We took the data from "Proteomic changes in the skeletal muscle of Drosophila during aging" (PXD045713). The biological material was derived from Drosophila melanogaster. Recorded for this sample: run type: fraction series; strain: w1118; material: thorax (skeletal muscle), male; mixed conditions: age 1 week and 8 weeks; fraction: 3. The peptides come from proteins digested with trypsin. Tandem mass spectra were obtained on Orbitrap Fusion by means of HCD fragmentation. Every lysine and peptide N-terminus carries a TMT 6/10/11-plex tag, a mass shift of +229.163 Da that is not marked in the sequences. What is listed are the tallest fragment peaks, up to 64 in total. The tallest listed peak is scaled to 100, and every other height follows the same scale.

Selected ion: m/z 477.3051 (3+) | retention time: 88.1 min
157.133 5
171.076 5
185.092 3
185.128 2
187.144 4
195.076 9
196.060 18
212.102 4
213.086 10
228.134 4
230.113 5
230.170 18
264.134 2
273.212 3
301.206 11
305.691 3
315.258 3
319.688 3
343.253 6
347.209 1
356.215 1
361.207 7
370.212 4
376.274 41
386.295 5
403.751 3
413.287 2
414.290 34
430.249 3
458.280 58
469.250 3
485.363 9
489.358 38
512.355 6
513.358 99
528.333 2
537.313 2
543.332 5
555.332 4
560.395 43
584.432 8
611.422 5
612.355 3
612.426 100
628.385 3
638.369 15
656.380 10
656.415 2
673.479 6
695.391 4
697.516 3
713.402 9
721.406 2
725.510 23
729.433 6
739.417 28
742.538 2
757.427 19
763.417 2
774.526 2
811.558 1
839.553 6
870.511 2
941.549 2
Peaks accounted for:
376.274	y1 +K
489.358	y2 +L
560.395	y3 +A
673.479	y4 +I
774.526	y5 +T
343.253	b1 +L
458.280	b2 +D
555.332	b3 +P
656.380	b4 +T
757.427	b5 +T
870.511	b6 +I
941.549	b7 +A
638.369	b4-H2O
739.417	b5-H2O
315.258	a1
628.385	a4
729.433	a5
230.170	whole tag
Peptide: LDPTTIALK
Confidence in the match: firm
Modifications: only the fixed ones; Elemental formula: C60[13C]8H118N12[15N]2O18; Calculated mass: 1428.8958 Da; Explained intensity: 40%; Backbone bonds with an ion: 8 of 8; Protein match: Acetyl-CoA carboxylase, isoform A (Acc, A1Z784); Protein's organism: Drosophila melanogaster; Order not fixed by the main ion series: none